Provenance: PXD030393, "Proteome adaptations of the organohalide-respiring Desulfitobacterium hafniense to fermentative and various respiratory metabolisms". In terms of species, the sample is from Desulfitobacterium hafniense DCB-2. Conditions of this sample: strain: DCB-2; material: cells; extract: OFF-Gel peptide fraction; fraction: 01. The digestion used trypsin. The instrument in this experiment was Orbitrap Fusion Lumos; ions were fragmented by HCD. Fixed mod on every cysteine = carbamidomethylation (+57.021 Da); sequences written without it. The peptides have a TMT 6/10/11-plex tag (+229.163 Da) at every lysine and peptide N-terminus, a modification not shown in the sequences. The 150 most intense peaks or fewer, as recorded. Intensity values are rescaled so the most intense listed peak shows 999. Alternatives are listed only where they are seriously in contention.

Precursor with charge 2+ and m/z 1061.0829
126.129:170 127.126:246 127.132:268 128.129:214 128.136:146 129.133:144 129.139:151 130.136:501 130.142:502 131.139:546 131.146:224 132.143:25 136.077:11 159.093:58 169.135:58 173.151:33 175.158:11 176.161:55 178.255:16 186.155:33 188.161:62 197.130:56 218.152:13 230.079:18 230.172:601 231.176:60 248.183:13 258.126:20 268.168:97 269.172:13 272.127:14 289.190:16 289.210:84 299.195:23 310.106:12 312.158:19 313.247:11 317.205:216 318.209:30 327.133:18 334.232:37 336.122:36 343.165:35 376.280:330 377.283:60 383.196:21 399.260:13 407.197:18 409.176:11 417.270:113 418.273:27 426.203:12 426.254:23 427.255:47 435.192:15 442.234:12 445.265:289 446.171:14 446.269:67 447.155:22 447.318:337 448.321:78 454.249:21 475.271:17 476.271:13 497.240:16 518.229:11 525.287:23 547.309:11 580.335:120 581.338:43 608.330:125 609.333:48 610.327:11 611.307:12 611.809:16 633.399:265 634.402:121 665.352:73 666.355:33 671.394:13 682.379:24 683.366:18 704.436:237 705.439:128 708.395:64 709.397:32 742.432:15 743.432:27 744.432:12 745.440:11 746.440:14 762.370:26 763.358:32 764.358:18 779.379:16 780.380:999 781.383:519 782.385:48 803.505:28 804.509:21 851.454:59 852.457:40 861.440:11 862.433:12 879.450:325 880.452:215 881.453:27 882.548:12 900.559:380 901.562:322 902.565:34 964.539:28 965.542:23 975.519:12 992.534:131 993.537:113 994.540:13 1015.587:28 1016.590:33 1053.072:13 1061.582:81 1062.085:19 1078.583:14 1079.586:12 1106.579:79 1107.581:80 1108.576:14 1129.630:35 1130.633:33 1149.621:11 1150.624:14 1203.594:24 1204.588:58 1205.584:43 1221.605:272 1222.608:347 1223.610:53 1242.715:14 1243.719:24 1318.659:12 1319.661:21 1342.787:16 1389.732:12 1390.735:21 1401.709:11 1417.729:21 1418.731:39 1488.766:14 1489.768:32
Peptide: SQYGDVINDPVAWAK
Probability correct: 99%
Elemental formula: C91[13C]8H151N21[15N]2O28
Theoretical neutral mass: 2120.1308 Da
Precursor mass error: +9.6 ppm
Backbone bonds with an ion: 14 of 14
Source protein: CO dehydrogenase/acetyl-CoA synthase delta subunit, TIM barrel (Dhaf_2793, B8FX98)
Taxon: Desulfitobacterium hafniense
Neutral mass: 2120.151 Da
Order not shown by the fragments: none
Peak annotations:
376.280 → y1 +K
447.318 → y2 +A
633.399 → y3 +W
704.436 → y4 +A
803.505 → y5 +V
900.559 → y6 +P
1015.587 → y7 +D
1129.630 → y8 +N
1242.715 → y9 +I
671.394 → y10^2+ +V
317.205 → b1 +S
445.265 → b2 +Q
608.330 → b3 +Y
665.352 → b4 +G
780.380 → b5 +D
879.450 → b6 +V
992.534 → b7 +I
1106.579 → b8 +N
1221.605 → b9 +D
1318.659 → b10 +P
1417.729 → b11 +V
1488.766 → b12 +A
427.255 → b2-H2O
762.370 → b5-H2O
763.358 → b5-NH3
861.440 → b6-H2O
1203.594 → b9-H2O
1204.588 → b9-NH3
289.210 → a1
417.270 → a2
580.335 → a3
851.454 → a6
964.539 → a7
1078.583 → a8
1389.732 → a11
169.135 → int PV-CO
197.130 → int PV
230.079 → int ND
258.126 → int AW
268.168 → int PVA
272.127 → int GDV
312.158 → int DPV
327.133 → int NDP
336.122 → int YGD
343.165 → int IND
383.196 → int DPVA
426.203 → int NDPV
435.192 → int YGDV
442.234 → int DVIN
454.249 → int PVAW
525.287 → int PVAWA
136.077 → imm. Y
159.093 → imm. W
230.172 → whole tag
126.129 → reporter ion
127.126 → reporter ion
127.132 → reporter ion
128.129 → reporter ion
128.136 → reporter ion
129.133 → reporter ion
129.139 → reporter ion
130.136 → reporter ion
130.142 → reporter ion
131.139 → reporter ion
131.146 → reporter ion
132.143 → reporter ion 13C
231.176 → whole tag 13C
269.172 → int PVA 13C
318.209 → b1 13C
377.283 → y1 13C
418.273 → a2 13C
446.269 → b2 13C
448.321 → y2 13C
581.338 → a3 13C
609.333 → b3 13C
634.402 → y3 13C
666.355 → b4 13C
705.439 → y4 13C
764.358 → b5-NH3 13C
781.383 → b5 13C
782.385 → b5 13C2
804.509 → y5 13C
852.457 → a6 13C
880.452 → b6 13C
881.453 → b6 13C2
901.562 → y6 13C
902.565 → y6 13C2
965.542 → a7 13C
993.537 → b7 13C
994.540 → b7 13C2
1016.590 → y7 13C
1079.586 → a8 13C
1107.581 → b8 13C
1108.576 → b8 13C2
1130.633 → y8 13C
1205.584 → b9-NH3 13C
1222.608 → b9 13C
1223.610 → b9 13C2